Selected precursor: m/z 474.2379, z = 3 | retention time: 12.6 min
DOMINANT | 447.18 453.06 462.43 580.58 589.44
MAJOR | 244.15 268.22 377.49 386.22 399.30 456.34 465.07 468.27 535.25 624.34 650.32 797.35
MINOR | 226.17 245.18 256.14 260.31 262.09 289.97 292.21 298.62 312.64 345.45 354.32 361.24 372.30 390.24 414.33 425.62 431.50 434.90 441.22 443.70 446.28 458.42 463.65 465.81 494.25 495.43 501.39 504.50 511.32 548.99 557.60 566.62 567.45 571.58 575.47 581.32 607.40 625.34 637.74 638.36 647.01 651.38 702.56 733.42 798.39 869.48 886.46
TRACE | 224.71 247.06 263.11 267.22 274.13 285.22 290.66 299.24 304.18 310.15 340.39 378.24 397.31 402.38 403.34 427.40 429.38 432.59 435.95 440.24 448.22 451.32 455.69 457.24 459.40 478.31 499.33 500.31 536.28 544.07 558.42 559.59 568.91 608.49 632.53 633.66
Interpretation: QREPLM(ox)DGPHPK
How sure: almost certain
PTMs: oxidation on M6 | Formula: C60H97N19O19S | Error: -0.7 ppm | Explained intensity: 40% | Cleavages seen: 9 of 11 | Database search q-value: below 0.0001 | Precursor neutral mass: 1419.692 Da | Stretches of unproven order: P9-H10, P11-K12
Fragment annotation: 226.17: y2-H2O+, 244.15: y2+, 268.22: y5++ or b2-NH3+, 285.22: b2+, 312.64: b5++, 386.22: a3+ or b6++, 399.30: y7++, 414.33: b3+, 434.90: b7-H2O++, 443.70: b7++, 455.69: y8++, 468.27: p-H2O+++, 478.31: y4+, 494.25: b4-NH3+, 504.50: y9++, 511.32: b4+, 535.25: y5+, 536.28: y5+ 13C, 589.44: b10++, 624.34: b5+, 625.34: b5+ 13C, 647.01: y11++, 650.32: y6+, 651.38: y6+ 13C, 797.35: y7+, 798.39: y7+ 13C, 886.46: b7+

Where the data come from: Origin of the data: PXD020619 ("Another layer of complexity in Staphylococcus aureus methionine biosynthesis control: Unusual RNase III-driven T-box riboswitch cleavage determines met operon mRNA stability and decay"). Organism of origin: Staphylococcus aureus subsp. aureus str. Newman. Sample details: strain: Newman; material: cells; medium: chemically defined medium without methionine; treatment: methionine addition after methionine deprivation; dose: 10 mM methionine; time: 240 min after methionine addition; method: Orbitrap Elite, label-free. Enzyme used for proteolysis: trypsin. Fragmentation type: CID. MS2 resolution: low (0.5 m/z tolerance).